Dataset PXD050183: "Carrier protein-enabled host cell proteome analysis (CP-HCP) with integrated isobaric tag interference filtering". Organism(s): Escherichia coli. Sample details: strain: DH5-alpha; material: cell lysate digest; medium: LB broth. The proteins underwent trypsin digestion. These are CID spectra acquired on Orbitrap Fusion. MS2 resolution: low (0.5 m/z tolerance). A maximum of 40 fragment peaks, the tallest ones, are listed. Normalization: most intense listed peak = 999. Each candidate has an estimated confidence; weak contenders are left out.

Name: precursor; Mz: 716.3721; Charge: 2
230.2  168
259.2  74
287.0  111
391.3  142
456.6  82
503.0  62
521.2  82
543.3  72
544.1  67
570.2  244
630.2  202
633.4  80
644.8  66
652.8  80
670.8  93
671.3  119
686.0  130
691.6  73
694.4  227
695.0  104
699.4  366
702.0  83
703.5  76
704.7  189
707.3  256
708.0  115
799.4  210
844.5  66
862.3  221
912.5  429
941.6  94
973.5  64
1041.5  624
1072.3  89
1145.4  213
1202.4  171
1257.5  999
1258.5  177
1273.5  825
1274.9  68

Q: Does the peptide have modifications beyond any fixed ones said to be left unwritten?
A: Yes; a TMT 6/10/11-plex tag on the N-terminus.

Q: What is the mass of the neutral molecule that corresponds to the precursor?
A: With 1.00728 as the proton mass, (m/z − 1.00728) × 2 = 1430.730 Da.

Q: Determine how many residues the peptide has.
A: It has 11 residues.

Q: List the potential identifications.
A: [TMT6plex]-GPGETQLETDR - 99%

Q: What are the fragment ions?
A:
a1	259.2
b1	287.0
y3	391.3
y4-NH3	503.0
b4	570.2
y5	633.4
b5	671.3
precursor-H2O²⁺	707.3
b6	799.4
y7-H2O	844.5
y7	862.3
b7	912.5
y8-H2O	973.5
b8	1041.5
y10	1145.4
b10	1257.5
b10 isotope	1258.5

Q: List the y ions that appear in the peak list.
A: y3, y5, y7 and y10.

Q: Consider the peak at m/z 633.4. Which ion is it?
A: Peak at m/z 633.4, assigned y5: the last 5 residues (LETDR), charge 1+.

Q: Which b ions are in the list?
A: b1, b4, b5, b6, b7, b8 and b10.

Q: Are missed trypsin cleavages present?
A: No site was missed.